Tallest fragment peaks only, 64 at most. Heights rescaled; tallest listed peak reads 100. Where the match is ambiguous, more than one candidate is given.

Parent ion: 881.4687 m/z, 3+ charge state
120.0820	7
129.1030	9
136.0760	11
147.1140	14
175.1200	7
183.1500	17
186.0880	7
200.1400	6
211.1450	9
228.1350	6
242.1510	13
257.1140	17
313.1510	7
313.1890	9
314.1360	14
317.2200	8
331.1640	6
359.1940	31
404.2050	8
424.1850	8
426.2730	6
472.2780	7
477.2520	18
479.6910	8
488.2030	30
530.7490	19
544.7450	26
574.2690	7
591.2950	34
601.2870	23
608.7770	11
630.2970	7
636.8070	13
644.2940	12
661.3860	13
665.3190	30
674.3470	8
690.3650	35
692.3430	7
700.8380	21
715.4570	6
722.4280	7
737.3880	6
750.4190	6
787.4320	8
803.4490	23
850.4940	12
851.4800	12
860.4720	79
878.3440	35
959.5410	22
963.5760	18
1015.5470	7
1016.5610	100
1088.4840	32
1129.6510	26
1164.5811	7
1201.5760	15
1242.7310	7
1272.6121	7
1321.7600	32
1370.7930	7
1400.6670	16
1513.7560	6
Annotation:
147.1140	y1
317.2200	y3
477.2520	y4
591.2950	y5
690.3650	y6
803.4490	y7
860.4720	y8
959.5410	y9
1016.5610	y10
1129.6510	y11
1242.7310	y12
1370.7930	y14
878.3440	b7
488.2030	b8^2
1088.4840	b9
544.7450	b9^2
1201.5760	b10
601.2870	b10^2
1272.6121	b11
636.8070	b11^2
665.3190	b12^2
1400.6670	b13
700.8380	b13^2
1513.7560	b14
129.1030	y1-18
574.2690	y5-17
479.6910	b8-17^2
183.1500	PI-28 internal
211.1450	PI internal
242.1510	IAG internal
313.1890	IAGA internal
120.0820	imm. F
136.0760	imm. Y
Best candidate: YFHSNDNPIIAGALLGVGIVNC[+57.0215]GIK, probability 99%
Modified residues: carbamidomethylation on C22
Formula: C119H188N32O34S
Calculated monoisotopic mass: 2641.3686 Da
Precursor error: +5.9 ppm
Share of listed intensity explained: 68%
Cleavages seen: 17 of 24
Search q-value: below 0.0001
Species: Arabidopsis thaliana
Measured neutral mass: 2641.384 Da
Order not shown by the fragments: Y1-N7, G23-I24

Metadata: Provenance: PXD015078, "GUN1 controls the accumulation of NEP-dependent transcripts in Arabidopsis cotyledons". The biological source of the sample is Arabidopsis thaliana. Conditions of this sample: strain: Col-0; genotype: wild type; material: seedlings (cotyledons); treatment: lincomycin; time: 6 days after sowing; extract: soluble protein fraction. Cleavage enzyme: trypsin. Instrument for these spectra: Q Exactive.